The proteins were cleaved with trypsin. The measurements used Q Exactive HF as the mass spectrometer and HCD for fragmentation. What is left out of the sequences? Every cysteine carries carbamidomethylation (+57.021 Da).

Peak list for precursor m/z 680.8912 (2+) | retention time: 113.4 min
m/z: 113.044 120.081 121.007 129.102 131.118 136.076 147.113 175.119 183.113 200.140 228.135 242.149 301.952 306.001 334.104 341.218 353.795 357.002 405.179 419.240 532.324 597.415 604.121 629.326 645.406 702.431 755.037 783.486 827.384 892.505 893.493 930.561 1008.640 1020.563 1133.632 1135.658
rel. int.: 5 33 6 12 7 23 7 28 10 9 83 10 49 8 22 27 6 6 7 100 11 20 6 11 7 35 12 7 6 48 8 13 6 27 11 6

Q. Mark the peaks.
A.
m/z 175.119: y1
m/z 419.240: y3
m/z 532.324: y4
m/z 645.406: y5
m/z 702.431: y6
m/z 892.505: y7
m/z 1020.563: y8
m/z 228.135: b2
m/z 341.218: b3
m/z 200.140: a2
m/z 242.149: int(LQ)
m/z 120.081: imm F

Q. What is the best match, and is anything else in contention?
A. LNLQW[Trp->Kynurenin]GLIPFR [90%]

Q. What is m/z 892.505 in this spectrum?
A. m/z 892.505 is y7: the last 7 residues (WGLIPFR), charge 1+.

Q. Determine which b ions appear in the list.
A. b2 and b3.

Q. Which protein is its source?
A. Plastidial pyruvate kinase 1, chloroplastic (PKP1, Q9LIK0), residues 540 to 550 (other genes whose proteins hold it: 3).